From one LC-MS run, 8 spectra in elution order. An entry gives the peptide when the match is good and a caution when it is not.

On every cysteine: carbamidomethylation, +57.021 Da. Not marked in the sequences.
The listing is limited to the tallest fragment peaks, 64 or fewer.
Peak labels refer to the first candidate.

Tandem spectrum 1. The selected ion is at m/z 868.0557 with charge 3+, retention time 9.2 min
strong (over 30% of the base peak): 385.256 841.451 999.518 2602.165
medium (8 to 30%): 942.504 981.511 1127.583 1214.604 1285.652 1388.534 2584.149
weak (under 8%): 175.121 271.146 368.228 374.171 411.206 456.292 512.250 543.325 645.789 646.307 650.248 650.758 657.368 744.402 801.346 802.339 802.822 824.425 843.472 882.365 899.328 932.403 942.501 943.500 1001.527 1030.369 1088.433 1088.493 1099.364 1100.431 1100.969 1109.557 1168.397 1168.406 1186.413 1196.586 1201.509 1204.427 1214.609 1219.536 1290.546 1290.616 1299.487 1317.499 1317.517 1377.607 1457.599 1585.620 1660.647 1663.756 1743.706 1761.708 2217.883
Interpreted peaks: 175.121 is y_1 +R; 385.256 is y_3 +PL; 456.292 is y_4 +A; 543.325 is y_5 +S; 657.368 is y_6 +N; 744.402 is y_7 +S; 841.451 is y_8 +P; 942.501 is y_9 +T; 999.518 is y_10 +G; 1127.583 is y_11 +Q; 1214.609 is y_12 +S; 1285.652 is y_13 +A; 271.146 is b_2 +RN; 899.328 is b_8; 1030.369 is b_9 +M; 1204.427 is b_11 +SS; 1317.517 is b_12 +L; 1388.534 is b_13 +A; 1660.647 is b_16 +SQG; 1761.708 is b_17 +T; 2217.883 is b_22; 368.228 is y_3-NH3; 824.425 is y_8-NH3; 981.511 is y_10-H2O; 1109.557 is y_11-H2O; 1196.586 is y_12-H2O; 411.206 is b_4-H3PO4; 512.250 is b_5-H3PO4; 801.346 is b_8-H3PO4; 932.403 is b_9-H3PO4; 1186.413 is b_11-H2O; 1219.536 is b_12-H3PO4; 1299.487 is b_12-H2O; 650.248 is b_12-H2O^2; 650.758 is b_12-NH3^2; 645.789 is b_13-H3PO4^2; 1377.607 is b_14-H3PO4; 1585.620 is b_15-H2O; 1663.756 is b_17-H3PO4; 1743.706 is b_17-H2O; 2602.165 is parent
First choice: RNAS(+79.97)TSSDMSSLASQGTPSNSAPLR
Estimated probability: 0.40
Alternative assignments: RNASTS(+79.97)SDMSSLASQGTPSNSAPLR (confidence 0.25); RNASTSS(+79.97)DMSSLASQGTPSNSAPLR (confidence 0.15); RNAST(+79.97)SSDMSSLASQGTPSNSAPLR (confidence 0.15)
The site of the modification is ambiguous.

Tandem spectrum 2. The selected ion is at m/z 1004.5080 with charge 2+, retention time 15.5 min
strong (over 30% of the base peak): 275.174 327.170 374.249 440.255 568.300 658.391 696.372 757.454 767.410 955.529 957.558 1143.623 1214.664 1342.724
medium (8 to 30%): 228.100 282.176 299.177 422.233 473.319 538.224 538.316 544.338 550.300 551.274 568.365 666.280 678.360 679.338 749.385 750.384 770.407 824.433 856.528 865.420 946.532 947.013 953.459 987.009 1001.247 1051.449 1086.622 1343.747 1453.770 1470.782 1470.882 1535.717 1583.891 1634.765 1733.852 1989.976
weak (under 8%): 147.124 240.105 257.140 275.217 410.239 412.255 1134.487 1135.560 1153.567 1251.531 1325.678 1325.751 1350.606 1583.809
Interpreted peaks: 275.174 is y_3 +GAK; 544.338 is y_6 +AVV; 658.391 is y_7 +N; 757.454 is y_8 +V; 856.528 is y_9 +V; 957.558 is y_10 +T; 1086.622 is y_11 +E; 1143.623 is y_12 +G; 1214.664 is y_13 +A; 1342.724 is y_14 +Q; 1470.782 is y_15 +Q; 1583.891 is y_16 +L; 538.224 is b_5; 666.280 is b_6 +Q; 1051.449 is b_10; 1251.531 is b_12 +TV; 1350.606 is b_13 +V; 1535.717 is b_15 +NA; 1634.765 is b_16 +V; 1733.852 is b_17 +V; 1325.678 is y_14-NH3; 1453.770 is y_15-NH3; 228.100 is b_3-H3PO4; 327.170 is b_4-H3PO4; 440.255 is b_5-H3PO4; 568.300 is b_6-H3PO4; 696.372 is b_7-H3PO4; 767.410 is b_8-H3PO4; 824.433 is b_9-H3PO4; 953.459 is b_10-H3PO4; 1134.487 is b_11-H2O; 1153.567 is b_12-H3PO4; 955.529 is parent-H3PO4^2
First choice: T(+79.97)GSVLQQAGETVVNAVVGAK
Estimated probability: 0.70
Alternative assignments: TGS(+79.97)VLQQAGETVVNAVVGAK (confidence 0.25)
The site of the modification is ambiguous.

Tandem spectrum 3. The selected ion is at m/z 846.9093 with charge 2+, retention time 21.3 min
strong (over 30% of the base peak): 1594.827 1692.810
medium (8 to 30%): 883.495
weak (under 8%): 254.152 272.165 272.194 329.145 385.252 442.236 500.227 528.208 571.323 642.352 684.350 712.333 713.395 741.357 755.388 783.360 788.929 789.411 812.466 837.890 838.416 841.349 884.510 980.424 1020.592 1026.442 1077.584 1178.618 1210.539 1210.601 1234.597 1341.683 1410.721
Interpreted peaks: 385.252 is y_3 +IPR; 571.323 is y_5 +AD; 642.352 is y_6 +A; 713.395 is y_7 +A; 812.466 is y_8 +V; 883.495 is y_9 +A; 1077.584 is y_11 +GH; 1178.618 is y_12 +T; 1341.683 is y_13 +Y; 980.424 is b_9; 1410.721 is y_14-H3PO4; 254.152 is b_3-H3PO4; 712.333 is b_7-H3PO4; 1210.601 is b_13-H3PO4; 837.890 is parent-H2O^2; 1692.810 is parent; 329.145 is int(AAAD)
First choice: LAS(+79.97)YTGHAVAAADIPR
Estimated probability: 0.98
Alternative assignments: nothing close
Modifications: phosphorylation on S3 | Chemical formula: C71H114N21O25P | Matched intensity: 72% | Bond coverage: 9 of 15 | Residues the ladder does not order: L1-S3, G6-H7, A12-D13, I14-R16

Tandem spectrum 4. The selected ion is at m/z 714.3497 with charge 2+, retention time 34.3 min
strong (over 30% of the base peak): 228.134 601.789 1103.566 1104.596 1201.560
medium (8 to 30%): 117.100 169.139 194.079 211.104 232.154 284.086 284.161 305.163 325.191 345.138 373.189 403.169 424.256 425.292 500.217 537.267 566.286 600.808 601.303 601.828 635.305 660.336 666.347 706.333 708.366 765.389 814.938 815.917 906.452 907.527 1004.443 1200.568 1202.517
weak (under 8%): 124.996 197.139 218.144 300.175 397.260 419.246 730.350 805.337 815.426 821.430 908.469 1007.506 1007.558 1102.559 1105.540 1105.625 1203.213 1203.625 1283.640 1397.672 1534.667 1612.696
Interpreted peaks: 566.286 is y_5; 1004.443 is y_9; 1200.568 is y_11 +PV; 228.134 is b_2 +VQ; 325.191 is b_3 +P; 424.256 is b_4 +V; 635.305 is y_6-H3PO4; 211.104 is b_2-NH3; 284.161 is int(PVS)
First choice: VQPVSLAS(+79.97)FNSAK
Estimated probability: 0.65
Alternative assignments: VQPVSLASFNS(+79.97)AK (confidence 0.15); VQPVS(+79.97)LASFNSAK (confidence 0.05)
The site of the modification is ambiguous.

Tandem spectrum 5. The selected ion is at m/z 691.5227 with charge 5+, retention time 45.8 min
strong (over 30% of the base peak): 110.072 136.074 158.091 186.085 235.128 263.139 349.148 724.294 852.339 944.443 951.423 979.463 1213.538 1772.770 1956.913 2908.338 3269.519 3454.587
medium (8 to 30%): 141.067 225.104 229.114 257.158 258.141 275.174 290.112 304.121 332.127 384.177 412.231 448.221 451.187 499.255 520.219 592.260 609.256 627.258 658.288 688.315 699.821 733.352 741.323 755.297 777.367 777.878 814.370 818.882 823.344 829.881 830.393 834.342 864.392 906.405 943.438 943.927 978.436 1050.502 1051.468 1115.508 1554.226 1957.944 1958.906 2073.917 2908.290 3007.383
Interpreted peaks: 275.174 is y_2 +QK; 412.231 is y_3 +H; 499.255 is y_4 +S; 733.352 is y_6 +YA; 864.392 is y_7 +M; 978.436 is y_8 +N; 1115.508 is y_9 +H; 1772.770 is y_14; 943.438 is y_15^2 +L; 1956.913 is y_16 +A; 186.085 is b_2 +NA; 349.148 is b_3 +Y; 448.221 is b_4 +V; 699.821 is b_13^2; 257.158 is y_2-H2O; 258.141 is y_2-NH3; 332.127 is b_3-NH3; 979.463 is b_9-H2O; 158.091 is a_2; 110.072 is H immonium; 136.074 is Y immonium
First choice: NAYVVPHSESADQVALDIEYHHNMYASHQK
Estimated probability: 0.90
Alternative assignments: nothing close
Modifications: none | Chemical formula: C151H221N43O49S | Matched intensity: 39% | Bond coverage: 14 of 29 | Residues the ladder does not order: N1-A2, V5-Q13, D17-H21, Y25-A26, Q29-K30

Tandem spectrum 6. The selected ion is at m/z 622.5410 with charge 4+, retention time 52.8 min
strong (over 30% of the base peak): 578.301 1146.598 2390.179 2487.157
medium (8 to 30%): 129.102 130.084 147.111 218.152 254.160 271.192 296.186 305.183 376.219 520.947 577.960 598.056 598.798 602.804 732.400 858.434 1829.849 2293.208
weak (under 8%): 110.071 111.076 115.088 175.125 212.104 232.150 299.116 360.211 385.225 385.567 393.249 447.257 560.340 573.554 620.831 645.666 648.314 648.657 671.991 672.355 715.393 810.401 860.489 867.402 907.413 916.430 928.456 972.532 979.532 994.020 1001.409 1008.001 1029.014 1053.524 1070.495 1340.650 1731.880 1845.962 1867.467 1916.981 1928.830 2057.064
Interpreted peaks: 147.111 is y_1 +K; 218.152 is y_2 +A; 305.183 is y_3 +S; 376.219 is y_4 +A; 447.257 is y_5 +A; 560.340 is y_6 +L; 732.400 is y_8 +GD; 254.160 is b_4^2; 860.489 is b_7 +PQQ; 385.225 is b_9^3 +HR; 129.102 is y_1-H2O; 130.084 is y_1-NH3; 858.434 is y_10-H3PO4; 296.186 is b_2-NH3; 715.393 is b_6-NH3; 979.532 is b_8-H2O; 1829.849 is b_17-H3PO4; 598.056 is parent-H3PO4^4; 2487.157 is parent; 110.071 is H immonium
First choice: RRPPPQQHRPS(+79.97)GGGS(+79.97)GDLAASAK
Estimated probability: 0.99
Alternative assignments: nothing close
Modifications: phosphorylation on S11 and phosphorylation on S15 | Chemical formula: C96H161N37O37P2 | Matched intensity: 46% | Bond coverage: 10 of 22 | Residues the ladder does not order: R1-P4, P5-Q7, H8-R9, P10-S15, G16-D17

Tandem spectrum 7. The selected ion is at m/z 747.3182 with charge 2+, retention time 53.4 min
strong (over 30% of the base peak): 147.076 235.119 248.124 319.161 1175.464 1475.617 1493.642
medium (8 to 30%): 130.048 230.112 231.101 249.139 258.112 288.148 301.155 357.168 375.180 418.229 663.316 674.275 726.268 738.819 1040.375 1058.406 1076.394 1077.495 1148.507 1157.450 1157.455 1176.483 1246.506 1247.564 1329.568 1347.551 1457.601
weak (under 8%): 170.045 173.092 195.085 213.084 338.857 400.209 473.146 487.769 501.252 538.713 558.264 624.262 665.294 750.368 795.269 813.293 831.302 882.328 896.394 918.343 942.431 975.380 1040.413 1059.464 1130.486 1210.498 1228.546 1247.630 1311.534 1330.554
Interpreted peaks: 147.076 is y_1 +Q; 248.124 is y_2 +T; 319.161 is y_3 +A; 418.229 is y_4 +V; 750.368 is y_8; 235.119 is b_2 +HP; 473.146 is b_4 +AS(+79.97); 831.302 is b_8; 918.343 is b_9 +S; 1076.394 is b_11 +GT; 538.713 is b_11^2; 1175.464 is b_12 +V; 1246.506 is b_13 +A; 1347.551 is b_14 +T; 674.275 is b_14^2; 130.048 is y_1-NH3; 230.112 is y_2-H2O; 231.101 is y_2-NH3; 301.155 is y_3-H2O; 288.148 is b_3-H2O; 375.180 is b_4-H3PO4; 726.268 is b_7-H2O; 813.293 is b_8-H2O; 1058.406 is b_11-H2O; 1077.495 is b_12-H3PO4; 1157.455 is b_12-H2O; 1329.568 is b_14-H2O; 173.092 is int(AT)
First choice: HPAS(+79.97)PSSSSGTVATQ
Estimated probability: 0.90
Alternative assignments: HPASPS(+79.97)SSSGTVATQ (confidence 0.05)
The site of the modification is ambiguous.
Modifications: phosphorylation on S4 | Chemical formula: C57H93N18O27P | Matched intensity: 56% | Bond coverage: 9 of 14 | Residues the ladder does not order: H1-P2, A3-S4, P5-S7, G10-T11

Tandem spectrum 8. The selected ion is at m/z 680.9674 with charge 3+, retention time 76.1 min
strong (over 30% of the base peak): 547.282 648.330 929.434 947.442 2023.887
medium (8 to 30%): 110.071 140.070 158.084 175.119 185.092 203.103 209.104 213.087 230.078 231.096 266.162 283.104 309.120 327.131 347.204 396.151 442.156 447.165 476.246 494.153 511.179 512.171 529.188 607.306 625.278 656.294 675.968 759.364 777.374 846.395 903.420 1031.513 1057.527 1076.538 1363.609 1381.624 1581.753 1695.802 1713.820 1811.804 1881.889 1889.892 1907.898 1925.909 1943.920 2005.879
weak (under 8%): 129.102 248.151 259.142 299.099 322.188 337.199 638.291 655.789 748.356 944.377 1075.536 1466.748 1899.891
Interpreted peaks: 175.119 is y_1 +R; 347.204 is y_3 +AT; 476.246 is y_4 +E; 547.282 is y_5 +A; 648.330 is y_6 +T; 777.374 is y_7 +E; 944.377 is y_8 +S(+79.97); 655.789 is y_11^2 +HKT; 1381.624 is y_12 +A; 231.096 is b_2 +ET; 259.142 is y_2-NH3; 759.364 is y_7-H2O; 846.395 is y_8-H3PO4; 947.442 is y_9-H3PO4; 1075.536 is y_10-H3PO4; 1363.609 is y_12-H2O; 213.087 is b_2-H2O; 327.131 is b_3-H2O; 442.156 is b_4-H2O; 529.188 is b_5-H2O; 203.103 is a_2; 209.104 is int(AH); 230.078 is int(ND); 266.162 is int(HK); 322.188 is int(LAH); 337.199 is int(AHK); 110.071 is H immonium; 656.294 is y_11^2 iso1
First choice: ETNDSLAHKTS(+79.97)ETAEATR
Estimated probability: 0.98
Alternative assignments: nothing close
Modifications: phosphorylation on S11 | Chemical formula: C78H130N25O37P | Matched intensity: 45% | Bond coverage: 10 of 17 | Residues the ladder does not order: E1-T2, N3-L6, H8-T10, A16-T17

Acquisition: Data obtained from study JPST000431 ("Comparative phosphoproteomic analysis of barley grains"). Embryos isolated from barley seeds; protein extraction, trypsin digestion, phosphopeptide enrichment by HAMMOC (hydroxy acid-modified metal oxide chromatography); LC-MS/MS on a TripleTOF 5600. The sample: organism: Hordeum vulgare; material: seed embryo; extract: phosphopeptide enrichment (HAMMOC). The enzyme used for digestion was trypsin. Instrument used: TripleTOF 5600.